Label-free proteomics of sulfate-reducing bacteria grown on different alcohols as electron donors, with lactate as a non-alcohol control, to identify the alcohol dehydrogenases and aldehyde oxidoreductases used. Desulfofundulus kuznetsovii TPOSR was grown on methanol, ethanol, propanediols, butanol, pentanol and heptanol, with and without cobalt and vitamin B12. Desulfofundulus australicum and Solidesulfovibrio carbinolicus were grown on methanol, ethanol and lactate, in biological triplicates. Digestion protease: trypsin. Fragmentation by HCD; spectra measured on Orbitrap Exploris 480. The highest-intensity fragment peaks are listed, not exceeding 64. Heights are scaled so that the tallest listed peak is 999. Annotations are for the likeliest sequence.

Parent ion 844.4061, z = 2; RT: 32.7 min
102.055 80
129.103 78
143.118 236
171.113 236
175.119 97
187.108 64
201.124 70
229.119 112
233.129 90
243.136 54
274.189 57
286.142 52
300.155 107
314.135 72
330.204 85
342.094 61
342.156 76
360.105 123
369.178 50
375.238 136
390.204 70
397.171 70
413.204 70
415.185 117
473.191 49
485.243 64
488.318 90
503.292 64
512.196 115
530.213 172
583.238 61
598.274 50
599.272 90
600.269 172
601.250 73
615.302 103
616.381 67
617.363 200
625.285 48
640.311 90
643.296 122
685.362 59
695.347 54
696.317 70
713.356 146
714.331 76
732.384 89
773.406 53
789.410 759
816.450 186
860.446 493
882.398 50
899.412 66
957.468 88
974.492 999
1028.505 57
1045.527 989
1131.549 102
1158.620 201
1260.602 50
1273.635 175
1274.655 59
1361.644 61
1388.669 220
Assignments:
175.119 y1 +R
274.189 y2 +V
375.238 y3 +T
488.318 y4 +L
617.363 y5 +E
732.384 y6 +D
789.410 y7 +G
860.446 y8 +A
974.492 y9 +N
1045.527 y10 +A
1158.620 y11 +L
1273.635 y12 +D
1388.669 y13 +D
171.113 b2 +GL
300.155 b3 +E
415.185 b4 +D
530.213 b5 +D
643.296 b6 +L
714.331 b7 +A
899.412 b9 +NA
957.468 y9-NH3
1028.505 y10-NH3
397.171 b4-H2O
512.196 b5-H2O
625.285 b6-H2O
696.317 b7-H2O
882.398 b9-NH3
143.118 a2
615.302 a6
201.124 internal-TV
229.119 internal-DL
243.136 internal-LE
342.094 internal-EDD-H2O
360.105 internal-EDD
473.191 internal-LEDD
102.055 immonium E
Possible identities:
#1 GLEDDLANAGDELTVR, probability 90%
Elemental formula: C69H114N20O29; Cleavages seen: 14 of 15; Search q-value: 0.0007; Observed mass: 1686.798 Da; Peptide ends: one end was not made by the enzyme; Residues the ladder does not order: G1-L2